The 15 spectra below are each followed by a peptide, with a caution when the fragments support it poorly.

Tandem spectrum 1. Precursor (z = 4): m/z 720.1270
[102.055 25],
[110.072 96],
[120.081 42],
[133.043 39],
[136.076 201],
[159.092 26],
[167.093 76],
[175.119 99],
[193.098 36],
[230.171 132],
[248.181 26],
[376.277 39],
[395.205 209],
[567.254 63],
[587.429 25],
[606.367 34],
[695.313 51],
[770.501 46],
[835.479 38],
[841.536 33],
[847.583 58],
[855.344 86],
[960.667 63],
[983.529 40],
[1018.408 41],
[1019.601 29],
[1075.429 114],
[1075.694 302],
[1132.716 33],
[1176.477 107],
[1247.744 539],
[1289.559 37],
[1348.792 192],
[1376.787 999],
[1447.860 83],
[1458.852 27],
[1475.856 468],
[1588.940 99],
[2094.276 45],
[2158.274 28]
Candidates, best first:
#1 (tmt)-K(tmt)FLLDGDEVIITGYC(cam)QGDGYR [0.99]
Elemental formula: C123[13C]8H203N29[15N]2O39S
Share of listed intensity explained: 87%
Stretches of unproven order: F2-L3, G17-D18, G19-Y20
Ion assignments:
[102.055 25] (imm. E),
[110.072 96] (none),
[120.081 42] (imm. F),
[133.043 39] (imm. C(cam)),
[136.076 201] (imm. Y),
[159.092 26] (none),
[167.093 76] (none),
[175.119 99] (y1),
[193.098 36] (none),
[230.171 132] (whole tag),
[248.181 26] (none),
[376.277 39] (none),
[395.205 209] (y3),
[567.254 63] (y5),
[587.429 25] (b1),
[606.367 34] (none),
[695.313 51] (y6),
[770.501 46] (none),
[835.479 38] (none),
[841.536 33] (none),
[847.583 58] (b3),
[855.344 86] (y7),
[960.667 63] (b4),
[983.529 40] (none),
[1018.408 41] (y8),
[1019.601 29] (none),
[1075.429 114] (y9),
[1075.694 302] (b5),
[1132.716 33] (b6),
[1176.477 107] (y10),
[1247.744 539] (b7),
[1289.559 37] (y11),
[1348.792 192] (a8),
[1376.787 999] (b8),
[1447.860 83] (a9),
[1458.852 27] (none),
[1475.856 468] (b9),
[1588.940 99] (b10),
[2094.276 45] (none),
[2158.274 28] (none)

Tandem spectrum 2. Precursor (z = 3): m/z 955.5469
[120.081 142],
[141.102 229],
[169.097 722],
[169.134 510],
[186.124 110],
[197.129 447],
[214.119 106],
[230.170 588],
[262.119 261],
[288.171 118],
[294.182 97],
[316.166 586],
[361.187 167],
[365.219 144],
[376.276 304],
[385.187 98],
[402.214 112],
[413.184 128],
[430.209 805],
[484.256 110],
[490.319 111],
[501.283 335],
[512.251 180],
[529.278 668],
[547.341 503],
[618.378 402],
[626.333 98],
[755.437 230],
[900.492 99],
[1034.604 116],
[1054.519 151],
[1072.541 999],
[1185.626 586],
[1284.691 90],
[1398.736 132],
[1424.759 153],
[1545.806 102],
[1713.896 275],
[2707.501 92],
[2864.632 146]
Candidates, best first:
#1 (tmt)-GK(tmt)FQDNFEFVQWFK(tmt)K(tmt) [0.60]
#2 none of these [0.40]
Ion assignments:
[120.081 142] (imm. F),
[141.102 229] (none),
[169.097 722] (none),
[169.134 510] (none),
[186.124 110] (none),
[197.129 447] (none),
[214.119 106] (none),
[230.170 588] (whole tag),
[262.119 261] (none),
[288.171 118] (none),
[294.182 97] (none),
[316.166 586] (none),
[361.187 167] (none),
[365.219 144] (none),
[376.276 304] (y1),
[385.187 98] (none),
[402.214 112] (none),
[413.184 128] (none),
[430.209 805] (none),
[484.256 110] (none),
[490.319 111] (none),
[501.283 335] (none),
[512.251 180] (none),
[529.278 668] (none),
[547.341 503] (none),
[618.378 402] (none),
[626.333 98] (none),
[755.437 230] (none),
[900.492 99] (none),
[1034.604 116] (b5),
[1054.519 151] (none),
[1072.541 999] (none),
[1185.626 586] (none),
[1284.691 90] (none),
[1398.736 132] (none),
[1424.759 153] (b8),
[1545.806 102] (none),
[1713.896 275] (none),
[2707.501 92] (none),
[2864.632 146] (precursor)

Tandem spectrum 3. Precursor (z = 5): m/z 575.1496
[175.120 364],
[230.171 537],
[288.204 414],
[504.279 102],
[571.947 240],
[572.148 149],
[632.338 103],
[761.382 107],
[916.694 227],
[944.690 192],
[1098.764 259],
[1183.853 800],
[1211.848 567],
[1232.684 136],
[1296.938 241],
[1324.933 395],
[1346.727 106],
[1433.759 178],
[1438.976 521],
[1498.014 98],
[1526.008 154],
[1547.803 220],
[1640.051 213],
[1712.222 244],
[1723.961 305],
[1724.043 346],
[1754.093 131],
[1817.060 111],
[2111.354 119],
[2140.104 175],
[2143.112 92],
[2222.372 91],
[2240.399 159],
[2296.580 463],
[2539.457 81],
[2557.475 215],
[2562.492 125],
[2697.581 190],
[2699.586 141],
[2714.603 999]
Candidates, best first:
#1 (tmt)-K(tmt)K(tmt)PGLLNSNNK(tmt)EQSELR [0.99]
Elemental formula: C114[13C]16H223N31[15N]4O36
Share of listed intensity explained: 62%
Stretches of unproven order: K1-K2, P3-G4, S14-E15
Ion assignments:
[175.120 364] (y1),
[230.171 537] (whole tag),
[288.204 414] (y2),
[504.279 102] (y4),
[571.947 240] (none),
[572.148 149] (none),
[632.338 103] (y5),
[761.382 107] (y6),
[916.694 227] (a2),
[944.690 192] (b2),
[1098.764 259] (b4),
[1183.853 800] (a5),
[1211.848 567] (b5),
[1232.684 136] (y8),
[1296.938 241] (a6),
[1324.933 395] (b6),
[1346.727 106] (y9),
[1433.759 178] (y10),
[1438.976 521] (b7),
[1498.014 98] (a8),
[1526.008 154] (b8),
[1547.803 220] (y11),
[1640.051 213] (b9),
[1712.222 244] (none),
[1723.961 305] (none),
[1724.043 346] (none),
[1754.093 131] (b10),
[1817.060 111] (none),
[2111.354 119] (b11),
[2140.104 175] (none),
[2143.112 92] (none),
[2222.372 91] (b12-H2O),
[2240.399 159] (b12),
[2296.580 463] (none),
[2539.457 81] (none),
[2557.475 215] (none),
[2562.492 125] (none),
[2697.581 190] (none),
[2699.586 141] (none),
[2714.603 999] (none)

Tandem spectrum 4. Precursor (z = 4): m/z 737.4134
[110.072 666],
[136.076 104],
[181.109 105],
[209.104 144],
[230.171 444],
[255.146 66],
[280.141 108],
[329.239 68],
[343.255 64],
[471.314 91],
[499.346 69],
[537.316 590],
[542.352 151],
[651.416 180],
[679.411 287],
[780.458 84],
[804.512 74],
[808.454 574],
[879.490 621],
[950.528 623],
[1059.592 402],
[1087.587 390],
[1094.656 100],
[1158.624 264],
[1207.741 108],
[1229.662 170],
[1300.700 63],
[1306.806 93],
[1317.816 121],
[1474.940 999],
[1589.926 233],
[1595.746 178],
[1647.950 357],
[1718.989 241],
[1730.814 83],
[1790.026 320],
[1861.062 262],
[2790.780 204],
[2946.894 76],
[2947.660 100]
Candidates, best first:
#1 (tmt)-LQAHEAAHAAAGPGEVLAK(tmt)EPPAPR [0.99]
Elemental formula: C125[13C]8H214N36[15N]2O37
Share of listed intensity explained: 67%
Stretches of unproven order: P13-E15, A18-E20, P21-R25
Ion assignments:
[110.072 666] (imm. H),
[136.076 104] (none),
[181.109 105] (int AH-CO),
[209.104 144] (int AH),
[230.171 444] (whole tag),
[255.146 66] (y2-NH3),
[280.141 108] (int AAH),
[329.239 68] (none),
[343.255 64] (b1),
[471.314 91] (b2),
[499.346 69] (none),
[537.316 590] (y5),
[542.352 151] (b3),
[651.416 180] (a4),
[679.411 287] (b4),
[780.458 84] (a5),
[804.512 74] (none),
[808.454 574] (b5),
[879.490 621] (b6),
[950.528 623] (b7),
[1059.592 402] (a8),
[1087.587 390] (b8),
[1094.656 100] (y8),
[1158.624 264] (b9),
[1207.741 108] (y9),
[1229.662 170] (b10),
[1300.700 63] (b11),
[1306.806 93] (y10),
[1317.816 121] (none),
[1474.940 999] (none),
[1589.926 233] (y13),
[1595.746 178] (none),
[1647.950 357] (none),
[1718.989 241] (none),
[1730.814 83] (none),
[1790.026 320] (none),
[1861.062 262] (none),
[2790.780 204] (none),
[2946.894 76] (none),
[2947.660 100] (none)

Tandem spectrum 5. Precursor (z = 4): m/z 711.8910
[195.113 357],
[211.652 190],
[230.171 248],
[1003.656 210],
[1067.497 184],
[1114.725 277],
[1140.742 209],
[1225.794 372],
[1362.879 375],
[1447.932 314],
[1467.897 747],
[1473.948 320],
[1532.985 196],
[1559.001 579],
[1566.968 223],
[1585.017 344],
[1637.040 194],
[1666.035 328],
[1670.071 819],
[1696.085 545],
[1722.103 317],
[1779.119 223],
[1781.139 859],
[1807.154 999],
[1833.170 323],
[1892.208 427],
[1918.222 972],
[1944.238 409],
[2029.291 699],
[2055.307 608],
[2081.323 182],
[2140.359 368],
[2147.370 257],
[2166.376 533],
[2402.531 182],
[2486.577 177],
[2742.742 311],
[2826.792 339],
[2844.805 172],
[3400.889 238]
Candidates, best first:
#1 (tmt)-C(cam)IAVHPTQPFILTSSDDMLIK(tmt) [0.60]
#2 none of these [0.40]
Ion assignments:
[195.113 357] (none),
[211.652 190] (none),
[230.171 248] (whole tag),
[1003.656 210] (none),
[1067.497 184] (none),
[1114.725 277] (none),
[1140.742 209] (none),
[1225.794 372] (none),
[1362.879 375] (none),
[1447.932 314] (none),
[1467.897 747] (none),
[1473.948 320] (none),
[1532.985 196] (none),
[1559.001 579] (none),
[1566.968 223] (none),
[1585.017 344] (none),
[1637.040 194] (none),
[1666.035 328] (none),
[1670.071 819] (none),
[1696.085 545] (none),
[1722.103 317] (none),
[1779.119 223] (none),
[1781.139 859] (none),
[1807.154 999] (none),
[1833.170 323] (none),
[1892.208 427] (none),
[1918.222 972] (none),
[1944.238 409] (none),
[2029.291 699] (none),
[2055.307 608] (none),
[2081.323 182] (none),
[2140.359 368] (none),
[2147.370 257] (none),
[2166.376 533] (none),
[2402.531 182] (none),
[2486.577 177] (none),
[2742.742 311] (none),
[2826.792 339] (none),
[2844.805 172] (none),
[3400.889 238] (none)

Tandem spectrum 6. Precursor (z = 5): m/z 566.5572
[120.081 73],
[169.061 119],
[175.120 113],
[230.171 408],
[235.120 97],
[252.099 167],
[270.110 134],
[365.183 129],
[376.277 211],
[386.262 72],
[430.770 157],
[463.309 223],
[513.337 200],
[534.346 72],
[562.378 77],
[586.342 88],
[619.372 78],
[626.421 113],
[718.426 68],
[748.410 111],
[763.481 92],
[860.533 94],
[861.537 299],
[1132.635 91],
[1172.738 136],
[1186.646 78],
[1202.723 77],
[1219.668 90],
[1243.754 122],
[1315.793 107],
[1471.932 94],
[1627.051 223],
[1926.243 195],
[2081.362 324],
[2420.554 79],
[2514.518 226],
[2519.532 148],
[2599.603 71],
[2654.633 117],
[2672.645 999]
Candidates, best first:
#1 (tmt)-LFEEPK(tmt)PK(tmt)PK(tmt)PVLFSR [0.99]
Elemental formula: C124[13C]16H226N26[15N]4O30
Share of listed intensity explained: 30%
Stretches of unproven order: F2-E3, P5-K6, P7-K8, P9-K10, P11-L13, F14-S15
Ion assignments:
[120.081 73] (imm. F),
[169.061 119] (none),
[175.120 113] (y1),
[230.171 408] (whole tag),
[235.120 97] (none),
[252.099 167] (none),
[270.110 134] (none),
[365.183 129] (none),
[376.277 211] (none),
[386.262 72] (none),
[430.770 157] (none),
[463.309 223] (none),
[513.337 200] (none),
[534.346 72] (none),
[562.378 77] (none),
[586.342 88] (none),
[619.372 78] (b3),
[626.421 113] (none),
[718.426 68] (y6),
[748.410 111] (b4),
[763.481 92] (none),
[860.533 94] (none),
[861.537 299] (none),
[1132.635 91] (none),
[1172.738 136] (y8),
[1186.646 78] (none),
[1202.723 77] (b6),
[1219.668 90] (none),
[1243.754 122] (y15 2+),
[1315.793 107] (none),
[1471.932 94] (none),
[1627.051 223] (y10),
[1926.243 195] (none),
[2081.362 324] (y12),
[2420.554 79] (b13),
[2514.518 226] (none),
[2519.532 148] (none),
[2599.603 71] (none),
[2654.633 117] (b15),
[2672.645 999] (none)

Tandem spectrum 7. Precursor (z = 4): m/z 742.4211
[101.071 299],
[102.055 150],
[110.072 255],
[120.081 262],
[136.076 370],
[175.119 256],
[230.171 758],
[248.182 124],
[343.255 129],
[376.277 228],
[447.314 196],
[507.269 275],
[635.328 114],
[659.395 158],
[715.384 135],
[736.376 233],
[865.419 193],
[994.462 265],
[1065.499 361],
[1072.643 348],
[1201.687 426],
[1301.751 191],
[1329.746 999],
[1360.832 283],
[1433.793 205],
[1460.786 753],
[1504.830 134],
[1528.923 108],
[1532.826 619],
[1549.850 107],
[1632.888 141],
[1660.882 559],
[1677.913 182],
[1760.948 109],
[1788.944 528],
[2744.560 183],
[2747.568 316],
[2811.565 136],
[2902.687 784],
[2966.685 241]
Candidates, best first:
#1 (tmt)-VIATFTC(cam)SGEK(tmt)EVNLAVQNAK(tmt) [0.60]
#2 none of these [0.40]
Ion assignments:
[101.071 299] (imm. Q),
[102.055 150] (imm. E),
[110.072 255] (none),
[120.081 262] (imm. F),
[136.076 370] (none),
[175.119 256] (none),
[230.171 758] (whole tag),
[248.182 124] (none),
[343.255 129] (none),
[376.277 228] (y1),
[447.314 196] (y2),
[507.269 275] (none),
[635.328 114] (none),
[659.395 158] (none),
[715.384 135] (none),
[736.376 233] (none),
[865.419 193] (none),
[994.462 265] (none),
[1065.499 361] (none),
[1072.643 348] (none),
[1201.687 426] (none),
[1301.751 191] (none),
[1329.746 999] (none),
[1360.832 283] (none),
[1433.793 205] (none),
[1460.786 753] (none),
[1504.830 134] (none),
[1528.923 108] (none),
[1532.826 619] (none),
[1549.850 107] (none),
[1632.888 141] (none),
[1660.882 559] (none),
[1677.913 182] (none),
[1760.948 109] (none),
[1788.944 528] (none),
[2744.560 183] (none),
[2747.568 316] (none),
[2811.565 136] (none),
[2902.687 784] (none),
[2966.685 241] (none)

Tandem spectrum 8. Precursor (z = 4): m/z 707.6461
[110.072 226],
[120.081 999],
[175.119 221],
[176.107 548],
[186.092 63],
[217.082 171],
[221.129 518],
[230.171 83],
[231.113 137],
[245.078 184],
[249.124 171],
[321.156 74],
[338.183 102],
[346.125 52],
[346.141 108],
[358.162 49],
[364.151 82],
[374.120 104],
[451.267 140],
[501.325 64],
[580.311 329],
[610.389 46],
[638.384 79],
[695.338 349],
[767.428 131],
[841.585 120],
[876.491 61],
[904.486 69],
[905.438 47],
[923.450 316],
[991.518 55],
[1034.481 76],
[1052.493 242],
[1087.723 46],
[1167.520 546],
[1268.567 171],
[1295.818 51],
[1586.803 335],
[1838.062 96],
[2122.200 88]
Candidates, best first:
#1 (tmt)-AISHEHSPSDLEAHFVPLVK(tmt)R [0.99]
Elemental formula: C122[13C]8H205N33[15N]2O35
Share of listed intensity explained: 33%
Stretches of unproven order: A1-S3, P8-E12, A13-H14, F15-V16, P17-K20
Ion assignments:
[110.072 226] (imm. H),
[120.081 999] (imm. F),
[175.119 221] (y1),
[176.107 548] (none),
[186.092 63] (none),
[217.082 171] (none),
[221.129 518] (none),
[230.171 83] (whole tag),
[231.113 137] (none),
[245.078 184] (none),
[249.124 171] (none),
[321.156 74] (none),
[338.183 102] (int ISH),
[346.125 52] (none),
[346.141 108] (none),
[358.162 49] (int DLE),
[364.151 82] (none),
[374.120 104] (none),
[451.267 140] (none),
[501.325 64] (b3),
[580.311 329] (none),
[610.389 46] (a4),
[638.384 79] (b4),
[695.338 349] (none),
[767.428 131] (b5),
[841.585 120] (y5),
[876.491 61] (a6),
[904.486 69] (b6),
[905.438 47] (none),
[923.450 316] (none),
[991.518 55] (b7),
[1034.481 76] (none),
[1052.493 242] (none),
[1087.723 46] (y7),
[1167.520 546] (none),
[1268.567 171] (none),
[1295.818 51] (y9),
[1586.803 335] (none),
[1838.062 96] (none),
[2122.200 88] (none)

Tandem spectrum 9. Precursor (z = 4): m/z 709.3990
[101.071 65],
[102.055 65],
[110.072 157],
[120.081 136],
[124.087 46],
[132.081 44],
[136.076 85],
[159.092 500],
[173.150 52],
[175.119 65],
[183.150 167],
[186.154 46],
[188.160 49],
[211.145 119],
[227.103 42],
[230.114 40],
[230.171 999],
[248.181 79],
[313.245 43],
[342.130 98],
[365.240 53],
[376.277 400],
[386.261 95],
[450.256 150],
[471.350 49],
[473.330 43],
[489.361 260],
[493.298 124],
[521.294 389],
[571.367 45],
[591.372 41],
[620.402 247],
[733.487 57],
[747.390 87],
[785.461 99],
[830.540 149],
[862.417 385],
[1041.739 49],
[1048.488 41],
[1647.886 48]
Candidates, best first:
#1 (tmt)-YGAPEDWELK(tmt)TQQPLMLK(tmt) [0.99]
Elemental formula: C122[13C]12H211N26[15N]3O35S
Share of listed intensity explained: 81%
Stretches of unproven order: Y1-G2, P4-E5, E8-K10, T11-Q13
Ion assignments:
[101.071 65] (imm. Q),
[102.055 65] (imm. E),
[110.072 157] (none),
[120.081 136] (none),
[124.087 46] (none),
[132.081 44] (none),
[136.076 85] (imm. Y),
[159.092 500] (imm. W),
[173.150 52] (none),
[175.119 65] (none),
[183.150 167] (int PL-CO),
[186.154 46] (none),
[188.160 49] (none),
[211.145 119] (int PL),
[227.103 42] (int PE),
[230.114 40] (int TQ),
[230.171 999] (whole tag),
[248.181 79] (none),
[313.245 43] (none),
[342.130 98] (int PED),
[365.240 53] (a1),
[376.277 400] (y1),
[386.261 95] (none),
[450.256 150] (b2),
[471.350 49] (y2-H2O),
[473.330 43] (none),
[489.361 260] (y2),
[493.298 124] (a3),
[521.294 389] (b3),
[571.367 45] (none),
[591.372 41] (none),
[620.402 247] (y3),
[733.487 57] (y4),
[747.390 87] (b5),
[785.461 99] (none),
[830.540 149] (y5),
[862.417 385] (b6),
[1041.739 49] (none),
[1048.488 41] (b7),
[1647.886 48] (b10)

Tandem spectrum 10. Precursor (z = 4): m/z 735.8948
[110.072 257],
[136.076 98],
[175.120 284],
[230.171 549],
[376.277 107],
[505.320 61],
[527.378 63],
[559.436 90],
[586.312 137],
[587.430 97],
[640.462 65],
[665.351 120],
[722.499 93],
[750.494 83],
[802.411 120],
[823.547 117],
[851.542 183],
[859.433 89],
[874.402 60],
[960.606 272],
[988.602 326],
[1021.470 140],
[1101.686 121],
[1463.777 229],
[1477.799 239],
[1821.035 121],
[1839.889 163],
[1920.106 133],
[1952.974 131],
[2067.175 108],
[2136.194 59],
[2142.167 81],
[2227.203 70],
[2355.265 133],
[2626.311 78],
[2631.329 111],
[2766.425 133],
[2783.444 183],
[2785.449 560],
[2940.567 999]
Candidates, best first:
#1 (tmt)-K(tmt)YTHLSC(cam)DK(tmt)VFC(cam)QPWQR [0.99]
Elemental formula: C124[13C]12H209N32[15N]3O33S2
Share of listed intensity explained: 74%
Stretches of unproven order: S6-D8, P14-Q16
Ion assignments:
[110.072 257] (imm. H),
[136.076 98] (imm. Y),
[175.120 284] (y1),
[230.171 549] (whole tag),
[376.277 107] (none),
[505.320 61] (none),
[527.378 63] (none),
[559.436 90] (a1),
[586.312 137] (y4),
[587.430 97] (b1),
[640.462 65] (none),
[665.351 120] (none),
[722.499 93] (a2),
[750.494 83] (b2),
[802.411 120] (none),
[823.547 117] (a3),
[851.542 183] (b3),
[859.433 89] (none),
[874.402 60] (y6),
[960.606 272] (a4),
[988.602 326] (b4),
[1021.470 140] (y7),
[1101.686 121] (b5),
[1463.777 229] (b8),
[1477.799 239] (y9),
[1821.035 121] (b9),
[1839.889 163] (y12),
[1920.106 133] (b10),
[1952.974 131] (y13),
[2067.175 108] (b11),
[2136.194 59] (none),
[2142.167 81] (none),
[2227.203 70] (b12),
[2355.265 133] (b13),
[2626.311 78] (none),
[2631.329 111] (none),
[2766.425 133] (none),
[2783.444 183] (none),
[2785.449 560] (none),
[2940.567 999] (precursor)

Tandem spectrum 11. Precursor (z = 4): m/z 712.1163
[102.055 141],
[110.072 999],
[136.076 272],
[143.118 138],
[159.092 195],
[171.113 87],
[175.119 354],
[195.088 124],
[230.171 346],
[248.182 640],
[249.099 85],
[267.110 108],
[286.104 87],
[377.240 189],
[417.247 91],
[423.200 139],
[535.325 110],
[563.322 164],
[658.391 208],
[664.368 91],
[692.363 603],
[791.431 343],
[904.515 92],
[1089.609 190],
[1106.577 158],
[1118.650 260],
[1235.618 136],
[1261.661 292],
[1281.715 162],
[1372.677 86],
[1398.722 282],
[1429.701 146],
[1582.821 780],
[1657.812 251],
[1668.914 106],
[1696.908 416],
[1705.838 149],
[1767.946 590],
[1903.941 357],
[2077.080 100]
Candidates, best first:
#1 (tmt)-K(tmt)HGAEHYWDLALSESVLESTD [0.60]
#2 none of these [0.40]
Ion assignments:
[102.055 141] (imm. E),
[110.072 999] (imm. H),
[136.076 272] (imm. Y),
[143.118 138] (none),
[159.092 195] (imm. W),
[171.113 87] (none),
[175.119 354] (none),
[195.088 124] (none),
[230.171 346] (whole tag),
[248.182 640] (none),
[249.099 85] (none),
[267.110 108] (none),
[286.104 87] (none),
[377.240 189] (none),
[417.247 91] (none),
[423.200 139] (none),
[535.325 110] (none),
[563.322 164] (none),
[658.391 208] (none),
[664.368 91] (none),
[692.363 603] (none),
[791.431 343] (none),
[904.515 92] (none),
[1089.609 190] (none),
[1106.577 158] (none),
[1118.650 260] (b6),
[1235.618 136] (none),
[1261.661 292] (none),
[1281.715 162] (b7),
[1372.677 86] (none),
[1398.722 282] (none),
[1429.701 146] (none),
[1582.821 780] (b9),
[1657.812 251] (none),
[1668.914 106] (none),
[1696.908 416] (none),
[1705.838 149] (none),
[1767.946 590] (none),
[1903.941 357] (none),
[2077.080 100] (none)

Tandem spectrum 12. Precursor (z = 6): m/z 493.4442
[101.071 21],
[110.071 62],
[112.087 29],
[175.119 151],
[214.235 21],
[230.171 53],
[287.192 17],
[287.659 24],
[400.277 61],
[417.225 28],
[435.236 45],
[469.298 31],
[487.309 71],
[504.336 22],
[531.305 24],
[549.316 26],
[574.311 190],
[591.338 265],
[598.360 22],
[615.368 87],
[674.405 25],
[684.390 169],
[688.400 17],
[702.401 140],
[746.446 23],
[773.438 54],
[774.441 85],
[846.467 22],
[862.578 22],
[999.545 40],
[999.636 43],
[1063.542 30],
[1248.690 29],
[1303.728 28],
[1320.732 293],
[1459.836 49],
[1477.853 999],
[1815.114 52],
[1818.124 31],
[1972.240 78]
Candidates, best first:
#1 (tmt)-RM(ox)ESSINHISQTVDIHK(tmt)EK(tmt) [0.60]
#2 (tmt)-GISGGRIHMSVLGRLGTFETQILQR [0.05]
#3 none of these [0.35]
Another sequence also explains some of the peaks.
Ion assignments for the first candidate:
[101.071 21] (imm. Q),
[110.071 62] (imm. H),
[112.087 29] (imm. R-NH3),
[175.119 151] (none),
[214.235 21] (none),
[230.171 53] (whole tag),
[287.192 17] (none),
[287.659 24] (none),
[400.277 61] (none),
[417.225 28] (none),
[435.236 45] (none),
[469.298 31] (none),
[487.309 71] (y2-H2O),
[504.336 22] (none),
[531.305 24] (none),
[549.316 26] (none),
[574.311 190] (none),
[591.338 265] (none),
[598.360 22] (none),
[615.368 87] (none),
[674.405 25] (none),
[684.390 169] (none),
[688.400 17] (none),
[702.401 140] (none),
[746.446 23] (none),
[773.438 54] (none),
[774.441 85] (none),
[846.467 22] (none),
[862.578 22] (y3),
[999.545 40] (b7-CH4SO),
[999.636 43] (y4),
[1063.542 30] (b7),
[1248.690 29] (none),
[1303.728 28] (none),
[1320.732 293] (none),
[1459.836 49] (none),
[1477.853 999] (none),
[1815.114 52] (none),
[1818.124 31] (none),
[1972.240 78] (none)

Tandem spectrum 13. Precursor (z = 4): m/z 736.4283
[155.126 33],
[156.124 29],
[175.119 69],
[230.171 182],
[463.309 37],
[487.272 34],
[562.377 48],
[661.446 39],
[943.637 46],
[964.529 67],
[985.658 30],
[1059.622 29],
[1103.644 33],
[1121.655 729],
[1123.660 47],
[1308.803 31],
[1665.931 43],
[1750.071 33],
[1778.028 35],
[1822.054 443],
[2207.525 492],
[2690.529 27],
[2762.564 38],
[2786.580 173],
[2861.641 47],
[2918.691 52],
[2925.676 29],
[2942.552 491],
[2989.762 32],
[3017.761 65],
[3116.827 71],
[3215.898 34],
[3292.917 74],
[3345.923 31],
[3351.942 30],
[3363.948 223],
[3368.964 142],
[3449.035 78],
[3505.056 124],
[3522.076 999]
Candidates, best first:
#1 (tmt)-K(tmt)LERPPETPTVDPTVK(tmt)YER [0.60]
#2 none of these [0.40]
Ion assignments:
[155.126 33] (none),
[156.124 29] (none),
[175.119 69] (y1),
[230.171 182] (whole tag),
[463.309 37] (none),
[487.272 34] (none),
[562.377 48] (none),
[661.446 39] (none),
[943.637 46] (none),
[964.529 67] (none),
[985.658 30] (b4),
[1059.622 29] (none),
[1103.644 33] (y7-H2O),
[1121.655 729] (y7),
[1123.660 47] (none),
[1308.803 31] (b7),
[1665.931 43] (none),
[1750.071 33] (none),
[1778.028 35] (none),
[1822.054 443] (b12),
[2207.525 492] (none),
[2690.529 27] (none),
[2762.564 38] (none),
[2786.580 173] (none),
[2861.641 47] (none),
[2918.691 52] (none),
[2925.676 29] (none),
[2942.552 491] (none),
[2989.762 32] (none),
[3017.761 65] (none),
[3116.827 71] (none),
[3215.898 34] (none),
[3292.917 74] (none),
[3345.923 31] (none),
[3351.942 30] (none),
[3363.948 223] (none),
[3368.964 142] (none),
[3449.035 78] (none),
[3505.056 124] (none),
[3522.076 999] (none)

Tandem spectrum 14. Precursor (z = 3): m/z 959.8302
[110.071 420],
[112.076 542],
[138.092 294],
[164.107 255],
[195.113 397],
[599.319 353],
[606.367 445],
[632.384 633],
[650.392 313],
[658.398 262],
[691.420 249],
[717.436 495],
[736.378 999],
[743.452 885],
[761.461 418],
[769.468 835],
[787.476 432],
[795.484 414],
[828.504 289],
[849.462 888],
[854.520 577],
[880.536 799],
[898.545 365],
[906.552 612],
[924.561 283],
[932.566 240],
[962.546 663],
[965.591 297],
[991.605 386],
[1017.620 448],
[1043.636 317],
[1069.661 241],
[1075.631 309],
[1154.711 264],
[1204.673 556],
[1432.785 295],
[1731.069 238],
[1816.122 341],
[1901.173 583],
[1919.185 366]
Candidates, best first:
#1 (tmt)-TMHHLLLEVEVIEGTLQC(cam)PESGR [0.90]
Elemental formula: C121[13C]4H206N33[15N]O39S2
Share of listed intensity explained: 25%
Stretches of unproven order: T1-H3, V9-E10, V11-R23
Ion assignments:
[110.071 420] (imm. H),
[112.076 542] (none),
[138.092 294] (none),
[164.107 255] (none),
[195.113 397] (none),
[599.319 353] (b3),
[606.367 445] (none),
[632.384 633] (none),
[650.392 313] (none),
[658.398 262] (none),
[691.420 249] (none),
[717.436 495] (none),
[736.378 999] (b4),
[743.452 885] (none),
[761.461 418] (none),
[769.468 835] (none),
[787.476 432] (none),
[795.484 414] (none),
[828.504 289] (none),
[849.462 888] (b5),
[854.520 577] (none),
[880.536 799] (none),
[898.545 365] (none),
[906.552 612] (none),
[924.561 283] (none),
[932.566 240] (none),
[962.546 663] (b6),
[965.591 297] (none),
[991.605 386] (none),
[1017.620 448] (none),
[1043.636 317] (none),
[1069.661 241] (none),
[1075.631 309] (b7),
[1154.711 264] (none),
[1204.673 556] (b8),
[1432.785 295] (b10),
[1731.069 238] (none),
[1816.122 341] (none),
[1901.173 583] (none),
[1919.185 366] (none)

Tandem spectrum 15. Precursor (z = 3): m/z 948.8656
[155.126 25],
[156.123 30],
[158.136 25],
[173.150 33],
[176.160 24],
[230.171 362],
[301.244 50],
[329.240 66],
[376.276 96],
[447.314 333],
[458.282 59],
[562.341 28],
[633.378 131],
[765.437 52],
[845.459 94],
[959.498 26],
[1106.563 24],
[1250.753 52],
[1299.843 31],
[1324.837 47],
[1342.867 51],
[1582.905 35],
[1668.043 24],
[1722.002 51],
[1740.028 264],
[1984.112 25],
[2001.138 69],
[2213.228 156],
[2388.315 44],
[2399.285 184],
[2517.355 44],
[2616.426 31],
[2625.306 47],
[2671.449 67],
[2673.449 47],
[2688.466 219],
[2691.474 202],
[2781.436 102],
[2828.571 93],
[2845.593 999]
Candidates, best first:
#1 (tmt)-VELK(tmt)GTVRPANDFNPDADAK(tmt) [0.90]
Elemental formula: C117[13C]12H209N30[15N]3O38
Share of listed intensity explained: 31%
Stretches of unproven order: L3-D12, P15-D16
Ion assignments:
[155.126 25] (none),
[156.123 30] (none),
[158.136 25] (none),
[173.150 33] (none),
[176.160 24] (none),
[230.171 362] (whole tag),
[301.244 50] (a1),
[329.240 66] (b1),
[376.276 96] (y1),
[447.314 333] (y2),
[458.282 59] (b2),
[562.341 28] (y3),
[633.378 131] (y4),
[765.437 52] (none),
[845.459 94] (y6),
[959.498 26] (y7),
[1106.563 24] (y8),
[1250.753 52] (none),
[1299.843 31] (none),
[1324.837 47] (b8-NH3),
[1342.867 51] (none),
[1582.905 35] (none),
[1668.043 24] (none),
[1722.002 51] (b12-NH3),
[1740.028 264] (none),
[1984.112 25] (none),
[2001.138 69] (none),
[2213.228 156] (none),
[2388.315 44] (none),
[2399.285 184] (none),
[2517.355 44] (none),
[2616.426 31] (none),
[2625.306 47] (none),
[2671.449 67] (none),
[2673.449 47] (none),
[2688.466 219] (none),
[2691.474 202] (none),
[2781.436 102] (none),
[2828.571 93] (none),
[2845.593 999] (none)

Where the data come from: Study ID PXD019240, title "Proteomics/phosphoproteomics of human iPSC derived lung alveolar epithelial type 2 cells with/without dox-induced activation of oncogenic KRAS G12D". The analysed material came from Homo sapiens. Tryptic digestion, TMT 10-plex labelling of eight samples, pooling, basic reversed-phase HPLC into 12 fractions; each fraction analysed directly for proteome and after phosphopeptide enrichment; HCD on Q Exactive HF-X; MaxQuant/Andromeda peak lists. Protease used: trypsin. Data acquired on Q Exactive HF-X. Peaks come from MaxQuant's processed lists, in which most multiply charged fragments are given as 1+.